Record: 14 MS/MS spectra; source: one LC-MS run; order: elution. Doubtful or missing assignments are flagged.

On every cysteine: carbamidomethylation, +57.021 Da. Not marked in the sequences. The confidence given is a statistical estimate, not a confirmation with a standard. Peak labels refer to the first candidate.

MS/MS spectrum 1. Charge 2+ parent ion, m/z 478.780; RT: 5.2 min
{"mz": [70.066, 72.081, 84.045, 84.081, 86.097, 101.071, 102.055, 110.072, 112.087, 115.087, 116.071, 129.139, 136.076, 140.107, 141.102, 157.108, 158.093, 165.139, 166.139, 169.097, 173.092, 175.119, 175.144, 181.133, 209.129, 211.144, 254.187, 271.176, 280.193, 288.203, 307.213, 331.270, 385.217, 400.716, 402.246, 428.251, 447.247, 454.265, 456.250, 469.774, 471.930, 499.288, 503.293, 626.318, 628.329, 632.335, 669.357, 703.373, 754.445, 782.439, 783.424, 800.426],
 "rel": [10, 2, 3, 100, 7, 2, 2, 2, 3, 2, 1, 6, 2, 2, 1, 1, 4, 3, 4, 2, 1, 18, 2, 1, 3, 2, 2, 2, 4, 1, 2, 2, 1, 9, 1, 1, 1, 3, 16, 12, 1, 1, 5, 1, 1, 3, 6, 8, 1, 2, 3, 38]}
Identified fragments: 175.119 is y1, 288.203 is y2, 402.246 is y3, 503.293 is y4, 632.335 is y5, 703.373 is y6, 800.426 is y7, 400.716 is y7 2+, 254.187 is b2, 454.265 is b4, 669.357 is b6, 782.439 is b7, 157.108 is y1-H2O, 158.093 is y1-NH3, 271.176 is y2-NH3, 385.217 is y3-NH3, 307.213 is b3-H2O, 129.139 is a1, 754.445 is a7, 469.774 is prec-H2O 2+, 141.102 is internal PA-CO, 169.097 is internal PA, 626.318 is internal PAETNL, 70.066 is imm P, 84.045 is imm E-H2O, 86.097 is imm L/I, 102.055 is imm E, 112.087 is imm R-NH3
Peptide: K(+28.03)PAETNLR (weak); (+28.03)-KPAETNLR (weak)

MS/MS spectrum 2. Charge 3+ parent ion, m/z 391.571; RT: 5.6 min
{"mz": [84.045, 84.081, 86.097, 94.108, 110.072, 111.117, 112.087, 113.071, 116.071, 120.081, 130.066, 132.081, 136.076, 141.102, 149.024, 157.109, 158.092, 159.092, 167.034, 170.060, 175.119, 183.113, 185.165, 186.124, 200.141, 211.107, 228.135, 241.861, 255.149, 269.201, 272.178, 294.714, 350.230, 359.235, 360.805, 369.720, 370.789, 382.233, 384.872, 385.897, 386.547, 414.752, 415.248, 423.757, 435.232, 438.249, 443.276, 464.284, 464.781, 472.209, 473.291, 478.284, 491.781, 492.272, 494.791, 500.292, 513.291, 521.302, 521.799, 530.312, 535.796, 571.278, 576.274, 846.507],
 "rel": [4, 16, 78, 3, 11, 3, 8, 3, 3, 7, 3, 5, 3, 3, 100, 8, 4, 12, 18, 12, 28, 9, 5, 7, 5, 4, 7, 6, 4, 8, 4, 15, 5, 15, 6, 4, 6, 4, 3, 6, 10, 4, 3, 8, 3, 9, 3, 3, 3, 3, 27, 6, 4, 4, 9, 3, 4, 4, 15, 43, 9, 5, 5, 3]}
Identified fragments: 175.119 is y1, 294.714 is y4 2+, 359.235 is y5 2+, 846.507 is y6, 423.757 is y6 2+, 473.291 is y7 2+, 530.312 is y8 2+, 228.135 is b2, 157.109 is y1-H2O, 158.092 is y1-NH3, 350.230 is y5-H2O 2+, 414.752 is y6-H2O 2+, 464.284 is y7-H2O 2+, 464.781 is y7-NH3 2+, 521.302 is y8-H2O 2+, 521.799 is y8-NH3 2+, 211.107 is b2-NH3, 200.141 is a2, 385.897 is prec-NH3 3+, 84.045 is imm E-H2O, 86.097 is imm L/I, 112.087 is imm R-NH3
Peptide: LNVEEK(+28.03)K(+28.03)TR (strong)
Modified residues: dimethylation on K6 and dimethylation on K7
Chemical formula: C51H93N15O16
Matched intensity: 46%

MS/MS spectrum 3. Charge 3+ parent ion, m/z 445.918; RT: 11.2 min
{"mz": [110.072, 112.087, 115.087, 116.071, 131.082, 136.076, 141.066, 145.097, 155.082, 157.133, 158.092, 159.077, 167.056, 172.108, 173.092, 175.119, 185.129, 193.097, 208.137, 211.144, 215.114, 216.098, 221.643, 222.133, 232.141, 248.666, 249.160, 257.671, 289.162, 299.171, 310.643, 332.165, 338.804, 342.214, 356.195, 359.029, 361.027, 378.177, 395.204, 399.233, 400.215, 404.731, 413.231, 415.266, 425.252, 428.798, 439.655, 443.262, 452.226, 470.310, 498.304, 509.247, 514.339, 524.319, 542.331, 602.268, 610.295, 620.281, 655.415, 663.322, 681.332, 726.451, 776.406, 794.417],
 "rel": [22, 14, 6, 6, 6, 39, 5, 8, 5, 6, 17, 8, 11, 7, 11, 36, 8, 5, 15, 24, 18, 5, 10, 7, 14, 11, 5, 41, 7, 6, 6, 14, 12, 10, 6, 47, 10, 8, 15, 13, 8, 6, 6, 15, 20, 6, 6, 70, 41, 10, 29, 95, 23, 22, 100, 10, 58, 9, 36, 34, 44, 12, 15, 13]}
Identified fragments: 175.119 is y1, 232.141 is y2, 395.204 is y3, 452.226 is y4, 509.247 is y5, 610.295 is y6, 681.332 is y7, 794.417 is y8, 342.214 is b3, 443.262 is b4, 222.133 is b4 2+, 542.331 is b5, 655.415 is b6, 726.451 is b7, 158.092 is y1-NH3, 215.114 is y2-NH3, 378.177 is y3-NH3, 663.322 is y7-H2O, 332.165 is y7-H2O 2+, 776.406 is y8-H2O, 211.144 is b2-NH3, 425.252 is b4-H2O, 524.319 is b5-H2O, 415.266 is a4, 514.339 is a5, 131.082 is internal TG-CO, 141.066 is internal TG-H2O, 145.097 is internal AT-CO, 155.082 is internal AT-H2O, 157.133 is internal IA-CO, 159.077 is internal TG, 173.092 is internal AT, 185.129 is internal IA, 216.098 is internal NT, 112.087 is imm R-NH3, 136.076 is imm Y
Peptide: AK(+28.03)NTVIATGGYGR (strong)
Modified residues: dimethylation on K2
Chemical formula: C58H98N18O18
Matched intensity: 72%

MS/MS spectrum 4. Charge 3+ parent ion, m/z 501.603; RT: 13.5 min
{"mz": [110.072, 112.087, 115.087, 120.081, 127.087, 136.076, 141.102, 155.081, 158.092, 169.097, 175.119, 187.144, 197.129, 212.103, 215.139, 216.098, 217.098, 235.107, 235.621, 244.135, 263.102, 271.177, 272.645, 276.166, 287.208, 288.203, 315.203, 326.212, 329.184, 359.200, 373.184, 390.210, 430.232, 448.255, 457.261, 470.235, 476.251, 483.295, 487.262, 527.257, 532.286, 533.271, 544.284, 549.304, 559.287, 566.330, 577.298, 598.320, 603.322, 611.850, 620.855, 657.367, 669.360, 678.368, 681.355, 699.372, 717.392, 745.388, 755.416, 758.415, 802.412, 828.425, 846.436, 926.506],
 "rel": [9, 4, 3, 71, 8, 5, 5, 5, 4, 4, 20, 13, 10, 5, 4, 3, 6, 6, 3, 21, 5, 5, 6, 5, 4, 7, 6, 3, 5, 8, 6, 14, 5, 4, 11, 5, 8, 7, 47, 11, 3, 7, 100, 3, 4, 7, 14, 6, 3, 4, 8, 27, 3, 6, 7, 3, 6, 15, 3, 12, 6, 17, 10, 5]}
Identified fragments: 175.119 is y1, 276.166 is y2, 390.210 is y3, 487.262 is y4, 244.135 is y4 2+, 544.284 is y5, 272.645 is y5 2+, 657.367 is y6, 329.184 is y6 2+, 758.415 is y7, 926.506 is y9, 620.855 is y12 2+, 678.368 is y13 2+, 263.102 is b2, 476.251 is b4, 577.298 is b5, 745.388 is b7, 846.436 is b8, 158.092 is y1-NH3, 373.184 is y3-NH3, 470.235 is y4-NH3, 235.621 is y4-NH3 2+, 527.257 is y5-NH3, 611.850 is y12-H2O 2+, 669.360 is y13-H2O 2+, 559.287 is b5-H2O, 828.425 is b8-H2O, 235.107 is a2, 448.255 is a4, 549.304 is a5, 717.392 is a7, 127.087 is internal GP-CO, 141.102 is internal PA-CO, 155.081 is internal GP, 169.097 is internal PA, 187.144 is internal TL-CO, 197.129 is internal TL-H2O, 212.103 is internal PN, 215.139 is internal TL, 216.098 is internal NT, 315.203 is internal GK(+28.03)T, 430.232 is internal DGK(+28.03)T, 112.087 is imm R-NH3, 120.081 is imm F
Peptide: FDGK(+28.03)TPATLGPNTR (strong)
Modified residues: dimethylation on K4
Chemical formula: C66H107N19O21
Matched intensity: 83%

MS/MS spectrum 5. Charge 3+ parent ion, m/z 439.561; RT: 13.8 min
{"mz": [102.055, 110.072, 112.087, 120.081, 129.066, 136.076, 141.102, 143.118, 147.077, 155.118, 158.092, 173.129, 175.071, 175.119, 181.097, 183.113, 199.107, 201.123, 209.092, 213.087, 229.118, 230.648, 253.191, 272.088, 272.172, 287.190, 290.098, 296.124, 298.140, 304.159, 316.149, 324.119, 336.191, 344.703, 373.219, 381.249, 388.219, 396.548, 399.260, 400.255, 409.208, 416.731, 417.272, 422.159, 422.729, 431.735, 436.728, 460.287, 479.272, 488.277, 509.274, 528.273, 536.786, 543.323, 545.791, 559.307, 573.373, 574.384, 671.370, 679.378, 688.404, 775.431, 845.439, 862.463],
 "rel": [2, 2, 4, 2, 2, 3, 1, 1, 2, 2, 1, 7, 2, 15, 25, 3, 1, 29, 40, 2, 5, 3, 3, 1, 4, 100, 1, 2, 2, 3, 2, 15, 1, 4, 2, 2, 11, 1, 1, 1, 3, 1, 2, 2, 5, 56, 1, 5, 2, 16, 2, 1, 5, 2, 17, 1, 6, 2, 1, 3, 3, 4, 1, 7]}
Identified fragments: 175.119 is y1, 304.159 is y2, 460.287 is y3, 230.648 is y3 2+, 573.373 is y4, 287.190 is y4 2+, 688.404 is y5, 344.703 is y5 2+, 775.431 is y6, 388.219 is y6 2+, 862.463 is y7, 431.735 is y7 2+, 488.277 is y8 2+, 545.791 is y9 2+, 396.548 is y10 3+, 158.092 is y1-NH3, 671.370 is y5-NH3, 336.191 is y5-NH3 2+, 845.439 is y7-NH3, 422.729 is y7-H2O 2+, 479.272 is y8-H2O 2+, 536.786 is y9-H2O 2+, 209.092 is b2-H2O, 324.119 is b3-H2O, 102.055 is a1, 199.107 is a2, 147.077 is internal SS-CO, 173.129 is internal LS-CO, 175.071 is internal SS, 183.113 is internal LS-H2O, 201.123 is internal LS, 213.087 is internal PD, 229.118 is internal DL, 272.088 is internal SSD-H2O, 290.098 is internal SSD, 298.140 is internal DLS-H2O, 316.149 is internal DLS, 381.249 is internal IK(+28.03)E-H2O, 399.260 is internal IK(+28.03)E, 112.087 is imm R-NH3
Peptide: EPDLSSDIK(+28.03)ER (strong)
Modified residues: dimethylation on K9
Chemical formula: C55H93N15O22
Matched intensity: 84%

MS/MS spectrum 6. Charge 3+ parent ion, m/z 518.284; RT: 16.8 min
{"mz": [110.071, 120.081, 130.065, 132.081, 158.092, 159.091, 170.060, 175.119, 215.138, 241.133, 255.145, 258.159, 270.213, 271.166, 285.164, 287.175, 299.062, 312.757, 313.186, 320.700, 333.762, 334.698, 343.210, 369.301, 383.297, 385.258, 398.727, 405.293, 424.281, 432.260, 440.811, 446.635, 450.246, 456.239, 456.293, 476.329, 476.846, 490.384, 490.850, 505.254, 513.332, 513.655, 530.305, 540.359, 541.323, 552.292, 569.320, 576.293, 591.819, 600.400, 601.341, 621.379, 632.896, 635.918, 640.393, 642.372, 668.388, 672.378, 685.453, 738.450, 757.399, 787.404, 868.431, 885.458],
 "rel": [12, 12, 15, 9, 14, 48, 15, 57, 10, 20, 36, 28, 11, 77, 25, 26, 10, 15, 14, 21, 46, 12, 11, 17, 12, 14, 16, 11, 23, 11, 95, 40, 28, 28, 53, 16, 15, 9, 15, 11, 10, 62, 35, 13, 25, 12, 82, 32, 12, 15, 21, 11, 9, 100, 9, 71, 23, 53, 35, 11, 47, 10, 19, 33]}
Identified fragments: 175.119 is y1, 385.258 is y3, 456.293 is y4, 642.372 is y5, 757.399 is y6, 885.458 is y7, 432.260 is b3, 569.320 is b4, 285.164 is b4 2+, 668.388 is b5, 334.698 is b5 2+, 398.727 is b6 2+, 456.239 is b7 2+, 158.092 is y1-NH3, 255.145 is y2-NH3, 868.431 is y7-NH3, 287.175 is b2-NH3, 552.292 is b4-NH3, 541.323 is a4, 640.393 is a5, 110.071 is imm H, 120.081 is imm F, 159.091 is imm W
Peptide: FK(+28.03)QHVQDWAIPR (strong)
Modified residues: dimethylation on K2
Chemical formula: C73H109N21O17
Matched intensity: 40%

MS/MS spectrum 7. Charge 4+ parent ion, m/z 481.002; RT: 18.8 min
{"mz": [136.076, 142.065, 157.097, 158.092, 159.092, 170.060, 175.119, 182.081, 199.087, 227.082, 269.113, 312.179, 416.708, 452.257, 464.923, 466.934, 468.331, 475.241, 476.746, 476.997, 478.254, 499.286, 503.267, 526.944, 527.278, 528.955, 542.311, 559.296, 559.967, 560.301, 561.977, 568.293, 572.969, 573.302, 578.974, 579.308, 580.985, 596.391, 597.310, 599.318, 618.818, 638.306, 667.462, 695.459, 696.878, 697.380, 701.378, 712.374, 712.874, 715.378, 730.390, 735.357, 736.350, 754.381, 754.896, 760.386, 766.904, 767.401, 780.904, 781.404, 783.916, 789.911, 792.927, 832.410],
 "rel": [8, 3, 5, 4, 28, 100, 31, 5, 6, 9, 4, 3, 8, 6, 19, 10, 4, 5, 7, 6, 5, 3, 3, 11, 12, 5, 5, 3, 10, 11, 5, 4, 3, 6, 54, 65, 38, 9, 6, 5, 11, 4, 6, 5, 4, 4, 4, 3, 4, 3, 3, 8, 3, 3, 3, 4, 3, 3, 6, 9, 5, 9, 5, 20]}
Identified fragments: 175.119 is y1, 312.179 is y2, 475.241 is y3, 638.306 is y4, 735.357 is y5, 832.410 is y6, 416.708 is y6 2+, 568.293 is y8 2+, 618.818 is y9 2+, 696.878 is y10 2+, 464.923 is y10 3+, 503.267 is y11 3+, 789.911 is y12 2+, 526.944 is y12 3+, 559.967 is y13 3+, 578.974 is y14 3+, 158.092 is y1-NH3, 780.904 is y12-H2O 2+, 781.404 is y12-NH3 2+, 476.746 is prec-NH3 4+, 157.097 is internal GV, 136.076 is imm Y, 159.092 is imm W, 476.997 is prec-NH3 4+ isotope, 527.278 is y12 3+ isotope, 560.301 is y13 3+ isotope, 579.308 is y14 3+ isotope, 697.380 is y10 2+ isotope
Peptide: WGVADK(+28.03)TFRPPYYHR (strong)
Modified residues: dimethylation on K6
Chemical formula: C92H129N25O21
Matched intensity: 55%

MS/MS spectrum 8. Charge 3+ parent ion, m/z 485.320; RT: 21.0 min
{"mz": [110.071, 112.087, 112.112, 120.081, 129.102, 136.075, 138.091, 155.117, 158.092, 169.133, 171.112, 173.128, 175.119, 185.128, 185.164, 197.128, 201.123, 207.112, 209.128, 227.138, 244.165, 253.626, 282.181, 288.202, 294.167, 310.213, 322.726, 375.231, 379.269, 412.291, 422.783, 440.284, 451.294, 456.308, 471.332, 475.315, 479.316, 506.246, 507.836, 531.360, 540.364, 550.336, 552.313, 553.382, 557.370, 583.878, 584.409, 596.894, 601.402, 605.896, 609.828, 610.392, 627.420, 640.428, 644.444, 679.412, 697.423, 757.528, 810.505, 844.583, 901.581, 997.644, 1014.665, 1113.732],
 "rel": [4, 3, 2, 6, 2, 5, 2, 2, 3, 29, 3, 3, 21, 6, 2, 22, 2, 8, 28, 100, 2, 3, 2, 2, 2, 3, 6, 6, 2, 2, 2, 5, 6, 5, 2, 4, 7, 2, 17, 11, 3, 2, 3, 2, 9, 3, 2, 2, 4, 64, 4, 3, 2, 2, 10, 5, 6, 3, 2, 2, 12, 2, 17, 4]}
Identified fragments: 175.119 is y1, 288.202 is y2, 375.231 is y3, 531.360 is y4, 644.444 is y5, 322.726 is y5 2+, 757.528 is y6, 379.269 is y6 2+, 422.783 is y7 2+, 901.581 is y8, 451.294 is y8 2+, 1014.665 is y9, 507.836 is y9 2+, 1113.732 is y10, 557.370 is y10 2+, 605.896 is y11 2+, 456.308 is y12 3+, 244.165 is b2, 171.112 is b3 2+, 440.284 is b4, 610.392 is b6, 697.423 is b7, 810.505 is b8, 540.364 is b10 2+, 583.878 is b11 2+, 158.092 is y1-NH3, 627.420 is y5-NH3, 997.644 is y9-NH3, 596.894 is y11-H2O 2+, 227.138 is b2-NH3, 679.412 is b7-H2O, 412.291 is a4, 479.316 is prec-H2O 3+, 169.133 is internal PV-CO, 173.128 is internal SI-CO, 197.128 is internal PV, 201.123 is internal SI, 310.213 is internal PVL, 112.087 is imm R-NH3
Peptide: SK(+28.03)PVLGSIIK(+28.03)SLR (strong)
Modified residues: dimethylation on K2 and dimethylation on K10
Chemical formula: C67H124N18O17
Matched intensity: 80%

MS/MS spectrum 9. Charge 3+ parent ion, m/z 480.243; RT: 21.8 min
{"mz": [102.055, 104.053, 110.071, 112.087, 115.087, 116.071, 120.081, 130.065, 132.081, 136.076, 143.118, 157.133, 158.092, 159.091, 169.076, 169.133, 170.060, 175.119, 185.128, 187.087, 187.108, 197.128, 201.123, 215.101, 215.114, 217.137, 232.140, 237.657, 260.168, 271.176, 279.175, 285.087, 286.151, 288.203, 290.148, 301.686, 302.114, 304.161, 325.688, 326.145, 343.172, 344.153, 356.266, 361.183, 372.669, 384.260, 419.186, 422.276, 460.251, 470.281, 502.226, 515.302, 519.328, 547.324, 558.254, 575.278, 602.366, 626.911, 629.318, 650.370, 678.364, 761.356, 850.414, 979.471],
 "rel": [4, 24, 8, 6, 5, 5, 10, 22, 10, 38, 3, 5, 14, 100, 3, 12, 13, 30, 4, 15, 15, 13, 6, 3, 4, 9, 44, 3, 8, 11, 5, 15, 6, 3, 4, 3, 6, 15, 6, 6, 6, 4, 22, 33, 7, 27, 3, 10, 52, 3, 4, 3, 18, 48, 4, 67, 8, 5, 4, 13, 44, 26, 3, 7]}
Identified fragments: 175.119 is y1, 232.140 is y2, 361.183 is y3, 460.251 is y4, 575.278 is y5, 761.356 is y6, 271.176 is b3, 384.260 is b4, 547.324 is b5, 678.364 is b6, 979.471 is b8, 158.092 is y1-NH3, 215.114 is y2-NH3, 343.172 is y3-H2O, 344.153 is y3-NH3, 558.254 is y5-NH3, 372.669 is y6-NH3 2+, 197.128 is b2-NH3, 356.266 is a4, 519.328 is a5, 650.370 is a6, 187.108 is internal DV-CO, 215.101 is internal DV, 302.114 is internal WD, 102.055 is imm E, 104.053 is imm M, 112.087 is imm R-NH3, 136.076 is imm Y, 159.091 is imm W
Peptide: GK(+28.03)GIYMWDVEGR (strong)
Modified residues: dimethylation on K2
Chemical formula: C65H99N17O18S
Matched intensity: 74%

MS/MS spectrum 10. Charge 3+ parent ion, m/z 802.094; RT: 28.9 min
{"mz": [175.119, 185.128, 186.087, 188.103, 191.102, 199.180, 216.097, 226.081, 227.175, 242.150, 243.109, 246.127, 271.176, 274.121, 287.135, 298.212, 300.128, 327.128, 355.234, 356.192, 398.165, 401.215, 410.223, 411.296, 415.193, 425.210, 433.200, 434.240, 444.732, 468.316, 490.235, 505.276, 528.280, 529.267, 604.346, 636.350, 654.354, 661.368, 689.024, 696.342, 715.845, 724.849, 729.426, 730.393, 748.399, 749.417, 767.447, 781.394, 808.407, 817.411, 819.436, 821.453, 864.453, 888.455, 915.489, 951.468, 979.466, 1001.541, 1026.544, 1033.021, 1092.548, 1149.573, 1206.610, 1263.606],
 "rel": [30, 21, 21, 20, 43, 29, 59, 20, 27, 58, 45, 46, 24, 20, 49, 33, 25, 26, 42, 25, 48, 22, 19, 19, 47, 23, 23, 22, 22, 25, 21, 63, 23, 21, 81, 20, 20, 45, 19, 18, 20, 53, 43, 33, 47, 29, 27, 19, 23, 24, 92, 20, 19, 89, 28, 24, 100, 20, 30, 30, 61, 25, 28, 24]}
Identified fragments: 191.102 is y2, 433.200 is y4, 271.176 is b3, 434.240 is b4, 505.276 is b5, 604.346 is b6, 661.368 is b7, 748.399 is b8, 819.436 is b9, 410.223 is b9 2+, 979.466 is b10, 490.235 is b10 2+, 1092.548 is b11, 1149.573 is b12, 1263.606 is b14, 696.342 is b15 2+, 724.849 is b16 2+, 781.394 is b17 2+, 287.135 is y3-H2O, 415.193 is y4-H2O, 528.280 is y5-H2O, 529.267 is y5-NH3, 730.393 is b8-H2O, 401.215 is b9-H2O 2+, 715.845 is b16-H2O 2+, 808.407 is b18-NH3 2+, 864.453 is b19-H2O 2+, 951.468 is a10, 185.128 is internal IA, 186.087 is internal GQ, 188.103 is internal NT-CO, 199.180 is internal LI-CO, 216.097 is internal NT, 227.175 is internal LI, 242.150 is internal IQ, 243.109 is internal QN, 246.127 is internal CI-CO, 274.121 is internal CI, 298.212 is internal IAL, 300.128 is internal GGGQ, 355.234 is internal IIQ, 356.192 is internal IQN, 411.296 is internal IALI, 468.316 is internal LIIQ
Peptide: GGK(+28.03)YAVGSACIGGGQGIALIIQNTA (strong)
Modified residues: dimethylation on K3
Chemical formula: C104H174N30O33S
Matched intensity: 73%

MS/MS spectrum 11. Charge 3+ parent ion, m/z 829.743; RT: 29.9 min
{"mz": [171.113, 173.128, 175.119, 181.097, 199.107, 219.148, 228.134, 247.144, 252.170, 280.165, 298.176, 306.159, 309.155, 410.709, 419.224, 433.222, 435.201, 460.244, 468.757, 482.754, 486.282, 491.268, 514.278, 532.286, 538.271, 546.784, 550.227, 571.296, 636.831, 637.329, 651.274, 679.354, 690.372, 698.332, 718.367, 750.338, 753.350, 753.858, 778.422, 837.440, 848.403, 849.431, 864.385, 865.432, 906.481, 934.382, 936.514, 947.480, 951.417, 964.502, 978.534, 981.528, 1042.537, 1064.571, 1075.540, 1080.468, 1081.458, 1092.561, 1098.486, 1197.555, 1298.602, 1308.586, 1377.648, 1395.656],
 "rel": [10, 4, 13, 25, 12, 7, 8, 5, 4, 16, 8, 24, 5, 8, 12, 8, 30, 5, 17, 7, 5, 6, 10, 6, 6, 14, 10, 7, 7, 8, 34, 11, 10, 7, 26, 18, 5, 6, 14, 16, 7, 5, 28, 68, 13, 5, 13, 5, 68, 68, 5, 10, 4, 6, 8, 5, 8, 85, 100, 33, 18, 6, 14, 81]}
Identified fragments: 175.119 is y1, 306.159 is y2, 435.201 is y3, 550.227 is y4, 651.274 is y5, 750.338 is y6, 864.385 is y7, 951.417 is y8, 1098.486 is y9, 1197.555 is y10, 1298.602 is y11, 1395.656 is y12, 698.332 is y12 2+, 514.278 is b4, 571.296 is b5, 718.367 is b6, 865.432 is b7, 433.222 is b7 2+, 964.502 is b8, 482.754 is b8 2+, 1092.561 is b9, 546.784 is b9 2+, 1080.468 is y9-H2O, 1081.458 is y9-NH3, 1377.648 is y12-H2O, 753.350 is y13-H2O 2+, 848.403 is b7-NH3, 947.480 is b8-NH3, 1075.540 is b9-NH3, 538.271 is b9-NH3 2+, 636.831 is b11-H2O 2+, 486.282 is a4, 690.372 is a6, 837.440 is a7, 1064.571 is a9, 171.113 is internal PT-CO, 181.097 is internal PT-H2O, 199.107 is internal PT, 219.148 is internal FV-CO, 228.134 is internal VQ, 247.144 is internal FV, 280.165 is internal PTV-H2O, 298.176 is internal PTV, 637.329 is b11-H2O 2+ isotope, 753.858 is y13-H2O 2+ isotope
Peptide: WGNK(+28.03)GFFVQPTVFSNVTDEMR (strong)
Modified residues: dimethylation on K4
Chemical formula: C114H167N29O32S
Matched intensity: 86%

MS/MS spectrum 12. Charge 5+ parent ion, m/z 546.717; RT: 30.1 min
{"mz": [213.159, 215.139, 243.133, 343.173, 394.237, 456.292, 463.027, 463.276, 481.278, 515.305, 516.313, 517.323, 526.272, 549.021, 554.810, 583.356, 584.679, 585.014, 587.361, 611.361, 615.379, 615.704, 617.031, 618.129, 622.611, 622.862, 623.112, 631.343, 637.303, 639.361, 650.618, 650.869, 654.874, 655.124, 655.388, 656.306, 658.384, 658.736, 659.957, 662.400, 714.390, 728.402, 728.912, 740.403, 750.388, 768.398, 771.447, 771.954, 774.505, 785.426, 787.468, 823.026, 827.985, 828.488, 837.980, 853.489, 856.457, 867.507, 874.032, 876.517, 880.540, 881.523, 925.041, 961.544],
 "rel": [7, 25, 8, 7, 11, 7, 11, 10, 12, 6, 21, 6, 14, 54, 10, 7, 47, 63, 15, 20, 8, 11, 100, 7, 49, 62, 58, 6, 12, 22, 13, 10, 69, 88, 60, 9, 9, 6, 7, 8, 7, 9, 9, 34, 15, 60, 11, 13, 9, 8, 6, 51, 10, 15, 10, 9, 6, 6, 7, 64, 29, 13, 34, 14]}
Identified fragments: 516.313 is y4, 631.343 is y5, 787.468 is y6, 394.237 is y6 2+, 515.305 is y8 2+, 771.447 is y12 2+, 827.985 is y13 2+, 876.517 is y14 2+, 584.679 is y14 3+, 925.041 is y15 2+, 617.031 is y15 3+, 243.133 is b2, 768.398 is b8, 867.507 is y14-H2O 2+, 750.388 is b8-H2O, 215.139 is a2, 740.403 is a8, 343.173 is internal EGR, 585.014 is y14 3+ isotope, 771.954 is y12 2+ isotope, 828.488 is y13 2+ isotope
Peptide: IEGRPGASLPPLNLK(+28.03)ELEK(+28.03)DLIDR (very weak)

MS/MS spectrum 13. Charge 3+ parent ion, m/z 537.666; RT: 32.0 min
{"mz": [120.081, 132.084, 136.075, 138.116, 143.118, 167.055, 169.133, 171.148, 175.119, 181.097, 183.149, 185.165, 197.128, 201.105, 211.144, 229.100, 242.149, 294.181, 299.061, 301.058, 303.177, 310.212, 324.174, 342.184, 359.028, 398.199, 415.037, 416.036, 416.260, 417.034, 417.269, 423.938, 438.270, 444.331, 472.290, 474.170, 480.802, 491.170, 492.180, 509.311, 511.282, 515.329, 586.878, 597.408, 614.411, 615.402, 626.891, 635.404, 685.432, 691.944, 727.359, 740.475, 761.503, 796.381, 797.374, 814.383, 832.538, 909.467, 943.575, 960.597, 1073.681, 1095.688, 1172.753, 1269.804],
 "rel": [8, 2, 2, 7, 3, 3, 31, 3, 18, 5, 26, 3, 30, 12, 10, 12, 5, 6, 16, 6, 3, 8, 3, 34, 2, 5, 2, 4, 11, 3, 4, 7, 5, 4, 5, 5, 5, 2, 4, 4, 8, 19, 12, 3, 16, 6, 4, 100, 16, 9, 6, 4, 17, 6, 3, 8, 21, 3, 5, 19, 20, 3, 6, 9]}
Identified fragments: 175.119 is y1, 444.331 is y3, 761.503 is y6, 832.538 is y7, 960.597 is y8, 480.802 is y8 2+, 1073.681 is y9, 1172.753 is y10, 586.878 is y10 2+, 1269.804 is y11, 635.404 is y11 2+, 423.938 is y11 3+, 691.944 is y12 2+, 740.475 is y13 2+, 229.100 is b2, 342.184 is b3, 597.408 is y5-NH3, 943.575 is y8-NH3, 472.290 is y8-NH3 2+, 626.891 is y11-NH3 2+, 324.174 is b3-H2O, 201.105 is a2, 169.133 is internal PV-CO, 183.149 is internal PI-CO, 197.128 is internal PV, 211.144 is internal PI, 242.149 is internal IQ, 310.212 is internal IPV, 438.270 is internal PVIQ, 509.311 is internal PVIQA, 120.081 is imm F
Peptide: MPIPVIQAFGILK(+28.03)R (strong)
Modified residues: dimethylation on K13
Chemical formula: C77H131N19O16S
Matched intensity: 70%

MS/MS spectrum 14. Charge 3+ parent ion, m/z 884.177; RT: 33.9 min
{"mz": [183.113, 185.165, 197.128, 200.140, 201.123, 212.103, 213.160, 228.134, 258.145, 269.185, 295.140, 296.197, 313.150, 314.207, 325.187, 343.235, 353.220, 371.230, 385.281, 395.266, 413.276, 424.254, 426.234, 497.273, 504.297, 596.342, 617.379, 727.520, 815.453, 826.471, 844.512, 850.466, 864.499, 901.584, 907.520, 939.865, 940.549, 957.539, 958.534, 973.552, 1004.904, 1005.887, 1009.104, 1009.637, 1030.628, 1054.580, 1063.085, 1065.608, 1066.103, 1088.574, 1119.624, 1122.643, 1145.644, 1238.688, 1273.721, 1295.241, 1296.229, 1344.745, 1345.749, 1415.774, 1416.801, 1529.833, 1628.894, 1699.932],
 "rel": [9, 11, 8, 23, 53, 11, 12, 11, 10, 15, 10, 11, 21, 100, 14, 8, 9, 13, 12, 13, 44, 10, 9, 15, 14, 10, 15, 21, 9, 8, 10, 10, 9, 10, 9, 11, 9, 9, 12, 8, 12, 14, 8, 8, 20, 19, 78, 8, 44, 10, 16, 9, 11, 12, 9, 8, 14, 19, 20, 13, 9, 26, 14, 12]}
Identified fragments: 727.520 is y6, 1030.628 is y9, 1145.644 is y10, 1273.721 is y11, 1344.745 is y12, 1415.774 is y13, 1529.833 is y14, 1628.894 is y15, 1699.932 is y16, 850.466 is y16 2+, 957.539 is y18 2+, 1063.085 is y20 2+, 1119.624 is y21 2+, 201.123 is b2, 314.207 is b3, 413.276 is b4, 1238.688 is b24 2+, 1054.580 is y20-NH3 2+, 183.113 is b2-H2O, 296.197 is b3-H2O, 395.266 is b4-H2O, 385.281 is a4, 185.165 is internal LV-CO, 212.103 is internal PN, 213.160 is internal LV, 295.140 is internal PNT-H2O, 313.150 is internal PNT, 325.187 is internal IPN, 424.254 is internal VIPN, 426.234 is internal IPNT, 497.273 is internal PNTLA, 596.342 is internal PNTLAV, 1345.749 is y12 isotope
Peptide: SLLVIPNTLAVNAAQDSTDLVAK(+28.03)LR (strong)
Modified residues: dimethylation on K23
Chemical formula: C117H204N32O37
Matched intensity: 65%

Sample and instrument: Sample origin: Mus musculus. Method study using machine learning to classify true peptide chromatographic peaks versus noise in LC-MS/MS data. Tryptic digests of a single mouse liver were analysed unlabelled for algorithm training and evaluation, and as a 1:1 mixture of light and heavy dimethyl-labelled peptides for a quantitative test. Conditions of this sample: strain: C57BL/6; material: liver; health: healthy adult male; extract: tryptic and Lys-C peptides; mix: light and heavy dimethyl-labelled liver digest 1:1. Protease used: trypsin. The measurements were made on Q Exactive.